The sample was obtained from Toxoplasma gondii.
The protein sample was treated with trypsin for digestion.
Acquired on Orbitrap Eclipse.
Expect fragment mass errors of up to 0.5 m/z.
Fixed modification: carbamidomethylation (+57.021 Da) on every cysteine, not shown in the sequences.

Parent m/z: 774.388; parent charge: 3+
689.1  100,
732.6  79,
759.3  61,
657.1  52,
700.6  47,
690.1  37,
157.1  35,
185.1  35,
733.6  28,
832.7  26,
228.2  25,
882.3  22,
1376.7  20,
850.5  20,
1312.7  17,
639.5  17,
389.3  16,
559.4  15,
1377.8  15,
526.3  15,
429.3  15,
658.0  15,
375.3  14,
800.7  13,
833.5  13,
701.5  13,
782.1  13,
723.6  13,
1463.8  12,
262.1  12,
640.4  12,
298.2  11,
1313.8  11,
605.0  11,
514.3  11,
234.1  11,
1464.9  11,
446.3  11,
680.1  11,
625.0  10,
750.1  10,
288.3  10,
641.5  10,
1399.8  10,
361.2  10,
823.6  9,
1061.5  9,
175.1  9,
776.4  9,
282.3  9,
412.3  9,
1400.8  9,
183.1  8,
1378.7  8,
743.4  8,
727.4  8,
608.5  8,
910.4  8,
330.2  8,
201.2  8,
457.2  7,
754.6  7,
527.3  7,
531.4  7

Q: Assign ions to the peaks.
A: 175.1 y1 +R, 288.3 y2 +L, 389.3 y3 +T, 526.3 y4 +H, 639.5 y5 +L, 754.6 y6 +D, 1061.5 y8 +M(+15.99)C, 605.0 y9++ +M(+15.99), 1376.7 y11 +PA, 689.1 y11++, 1463.8 y12 +S, 732.6 y12++, 782.1 y13++ +V, 832.7 y14++ +T, 882.3 y15++ +V, 185.1 b2 +AI, 298.2 b3 +L, 412.3 b4 +N, 559.4 b5 +F, 723.6 y12-H2O++, 823.6 y14-H2O++, 157.1 a2 or y1-H2O, 1377.8 y11 isotope, 1464.9 y12 isotope

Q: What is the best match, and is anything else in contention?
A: AILNFVTVSPAM(+15.99)M(+15.99)CDLHTLR (confidence 99%)

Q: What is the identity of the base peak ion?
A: m/z 689.1 is labelled y11++, which refers to the last 11 residues (PAMMCDLHTLR), charge 2+.